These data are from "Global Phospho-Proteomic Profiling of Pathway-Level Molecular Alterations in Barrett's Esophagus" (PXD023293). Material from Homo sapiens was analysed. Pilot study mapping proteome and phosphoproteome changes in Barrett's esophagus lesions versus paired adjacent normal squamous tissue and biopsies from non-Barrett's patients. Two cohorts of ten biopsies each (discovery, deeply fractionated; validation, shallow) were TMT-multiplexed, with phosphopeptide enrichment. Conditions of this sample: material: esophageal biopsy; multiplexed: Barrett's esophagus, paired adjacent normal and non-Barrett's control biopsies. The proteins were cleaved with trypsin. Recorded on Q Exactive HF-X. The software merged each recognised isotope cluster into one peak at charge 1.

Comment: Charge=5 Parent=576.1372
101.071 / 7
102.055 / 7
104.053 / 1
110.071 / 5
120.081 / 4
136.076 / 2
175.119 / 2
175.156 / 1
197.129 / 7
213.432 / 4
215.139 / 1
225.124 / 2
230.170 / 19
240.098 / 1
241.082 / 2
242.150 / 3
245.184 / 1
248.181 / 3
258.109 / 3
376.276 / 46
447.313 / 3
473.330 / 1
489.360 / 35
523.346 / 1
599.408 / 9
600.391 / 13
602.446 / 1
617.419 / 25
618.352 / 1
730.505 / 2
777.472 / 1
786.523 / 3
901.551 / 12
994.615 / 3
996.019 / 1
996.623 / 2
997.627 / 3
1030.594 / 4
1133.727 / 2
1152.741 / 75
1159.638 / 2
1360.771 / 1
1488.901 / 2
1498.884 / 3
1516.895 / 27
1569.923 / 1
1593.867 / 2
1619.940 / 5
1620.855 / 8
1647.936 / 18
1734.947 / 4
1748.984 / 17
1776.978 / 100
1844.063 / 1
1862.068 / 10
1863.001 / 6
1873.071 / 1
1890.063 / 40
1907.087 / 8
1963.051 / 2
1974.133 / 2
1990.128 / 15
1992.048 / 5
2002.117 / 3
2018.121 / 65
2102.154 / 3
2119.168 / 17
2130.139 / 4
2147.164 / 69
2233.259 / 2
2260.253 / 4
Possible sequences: {"[+229.1629]-AQK[+229.1629]DEEK[+229.1629]MEIQEIQLK[+229.1629]": "almost certain, 99%"}
Calculated monoisotopic mass: 2875.6500 Da
Precursor mass error: -0.1 ppm
Matched intensity: 77%
Bonds covered: 13 of 15
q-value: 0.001
Protein: Tropomyosin alpha-1 chain (TPM1, P09493)
Position in protein: 134-149
Taxon: Homo sapiens
Neutral mass: 2875.650 Da
Residues the ladder does not order: A1-K3
Identified fragments:
mz,ion
101.07,imm(Q)
102.06,imm(E)
104.05,imm(M)
230.17,intact tag
240.10,QE-H2O internal
242.15,IQ internal
245.18,y2++
258.11,QE internal
376.28,y1
489.36,y2
599.41,y3-H2O
600.39,y3-NH3
617.42,y3
618.35,EK[+229.1629]M internal
730.51,y4
786.52,b3
901.55,b4
1030.59,b5
1159.64,b6
1360.77,y9
1488.90,a7
1498.88,b7-H2O
1516.90,b7
1619.94,a8
1647.94,b8
1748.98,a9
1776.98,b9
1862.07,a10
1890.06,b10
1990.13,a11
2018.12,b11
2119.17,a12
2130.14,b12-NH3
2147.16,b12
2260.25,b13